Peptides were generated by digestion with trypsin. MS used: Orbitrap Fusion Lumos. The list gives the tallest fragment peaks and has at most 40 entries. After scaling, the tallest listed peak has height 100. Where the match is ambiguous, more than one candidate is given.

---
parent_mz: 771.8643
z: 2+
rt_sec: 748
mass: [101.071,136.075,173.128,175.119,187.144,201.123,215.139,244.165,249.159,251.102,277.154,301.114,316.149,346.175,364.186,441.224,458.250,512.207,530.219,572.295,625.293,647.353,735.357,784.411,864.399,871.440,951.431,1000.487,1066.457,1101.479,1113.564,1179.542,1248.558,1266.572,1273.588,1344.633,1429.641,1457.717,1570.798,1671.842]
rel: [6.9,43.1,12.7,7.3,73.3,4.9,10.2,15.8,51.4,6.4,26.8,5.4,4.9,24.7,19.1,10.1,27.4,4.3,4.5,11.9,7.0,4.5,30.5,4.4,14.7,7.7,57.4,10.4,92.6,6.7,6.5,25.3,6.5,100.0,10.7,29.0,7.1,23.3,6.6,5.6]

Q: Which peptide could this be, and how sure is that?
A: LYSIDSEYNPWR
Probability: 99%

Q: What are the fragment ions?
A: 136.08 = imm. Y | 173.13 = int(SI-CO) | 175.12 = y1+ | 201.12 = int(SI) | 249.16 = a2+ | 251.10 = int(YS) | 277.15 = b2+ | 316.15 = int(SID) | 346.18 = b3-H2O+ | 364.19 = b3+ | 441.22 = y3-NH3+ | 458.25 = y3+ | 572.30 = y4+ | 735.36 = y5+ | 864.40 = y6+ | 951.43 = y7+ | 1066.46 = y8+ | 1179.54 = y9+ | 1248.56 = y10-H2O+ | 1266.57 = y10+ | 1429.64 = y11+

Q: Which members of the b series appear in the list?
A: b2 and b3.

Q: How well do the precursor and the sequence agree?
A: Error -0.7 ppm vs. calculated m/z 771.8648.

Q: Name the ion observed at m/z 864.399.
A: Assignment for m/z 864.399: y6+, i.e. the last 6 residues (EYNPWR), charge 1+.